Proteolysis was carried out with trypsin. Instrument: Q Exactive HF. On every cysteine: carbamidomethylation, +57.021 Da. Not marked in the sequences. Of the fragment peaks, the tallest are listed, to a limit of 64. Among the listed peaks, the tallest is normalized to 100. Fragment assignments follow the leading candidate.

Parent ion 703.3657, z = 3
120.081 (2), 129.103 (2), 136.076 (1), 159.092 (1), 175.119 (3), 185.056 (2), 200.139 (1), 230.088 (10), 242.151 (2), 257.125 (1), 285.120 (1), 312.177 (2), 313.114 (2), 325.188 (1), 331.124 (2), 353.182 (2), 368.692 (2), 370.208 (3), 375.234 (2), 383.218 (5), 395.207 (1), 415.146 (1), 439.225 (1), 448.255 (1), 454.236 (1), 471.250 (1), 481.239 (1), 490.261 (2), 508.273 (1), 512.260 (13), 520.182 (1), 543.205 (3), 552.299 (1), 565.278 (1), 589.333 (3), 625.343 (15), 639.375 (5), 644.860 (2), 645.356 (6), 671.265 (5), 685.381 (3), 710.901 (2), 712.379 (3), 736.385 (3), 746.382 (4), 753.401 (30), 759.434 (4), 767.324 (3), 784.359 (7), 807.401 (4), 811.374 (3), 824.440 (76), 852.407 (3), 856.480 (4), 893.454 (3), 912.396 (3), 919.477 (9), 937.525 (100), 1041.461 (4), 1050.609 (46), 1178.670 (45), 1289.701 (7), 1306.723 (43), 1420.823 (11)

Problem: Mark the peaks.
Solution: 937.525 = y8, 824.440 = y7, 1050.609 = y9, 1178.670 = y10, 1306.723 = y11, 753.401 = y6, 625.343 = y5, 512.260 = y4, 1289.701 = y11-17, 645.356 = y11-17^2, 383.218 = y3, 671.265 = b6-18, 1041.461 = b9-17, 370.208 = internal QIQ, 543.205 = b5-18, 175.119 = y1, 644.860 = y11-18^2, 242.151 = internal QI, 313.114 = b3-18, 368.692 = y6-17^2, 312.177 = y2, 331.124 = b3, 257.125 = internal QQ

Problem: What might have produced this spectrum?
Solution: DNTETQIQQILAQIEAHR - 99%

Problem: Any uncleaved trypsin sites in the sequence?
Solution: Count: 0.

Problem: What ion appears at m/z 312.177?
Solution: The peak at m/z 312.177 is the ion y2, which here means the last 2 residues (HR), charge 1+.